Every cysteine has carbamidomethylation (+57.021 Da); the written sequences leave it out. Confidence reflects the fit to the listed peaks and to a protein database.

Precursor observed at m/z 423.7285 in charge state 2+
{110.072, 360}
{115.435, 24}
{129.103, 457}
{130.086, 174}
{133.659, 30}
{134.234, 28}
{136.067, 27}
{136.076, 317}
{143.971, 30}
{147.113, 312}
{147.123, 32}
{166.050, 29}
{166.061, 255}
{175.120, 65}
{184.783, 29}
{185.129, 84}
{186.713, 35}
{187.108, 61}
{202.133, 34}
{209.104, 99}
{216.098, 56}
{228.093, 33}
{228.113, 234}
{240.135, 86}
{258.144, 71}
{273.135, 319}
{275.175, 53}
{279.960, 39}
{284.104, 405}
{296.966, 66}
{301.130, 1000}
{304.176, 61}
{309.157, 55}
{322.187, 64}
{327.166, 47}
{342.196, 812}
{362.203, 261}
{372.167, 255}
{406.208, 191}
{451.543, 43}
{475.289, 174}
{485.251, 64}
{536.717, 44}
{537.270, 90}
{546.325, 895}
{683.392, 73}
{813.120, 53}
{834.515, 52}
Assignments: 147.113 (y1 +K) | 275.175 (y2 +Q) | 362.203 (y3 +S) | 475.289 (y4 +L) | 546.325 (y5 +A) | 683.392 (y6 +H) | 342.196 (y6^2) | 301.130 (b2 +YH) | 372.167 (b3 +A) | 485.251 (b4 +L) | 129.103 (y1-H2O) | 130.086 (y1-NH3) | 258.144 (y2-NH3) | 273.135 (a2) | 185.129 (internal-AL) | 209.104 (internal-HA) | 216.098 (internal-SQ) | 322.187 (internal-HAL) | 110.072 (immonium H) | 136.076 (immonium Y)
Possible identities:
- YHALSQK 99%
Modified residues: none
Molecular formula: C38H59N11O11
Error: +3.4 ppm
Explained intensity: 73%
Backbone bonds with an ion: 6 of 6
Protein: Ribonuclease P protein subunit p29 (POP4, O95707)
Species: Homo sapiens
Measured neutral mass: 845.442 Da

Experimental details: Organism of origin: Homo sapiens. For these spectra the fragmentation method was HCD.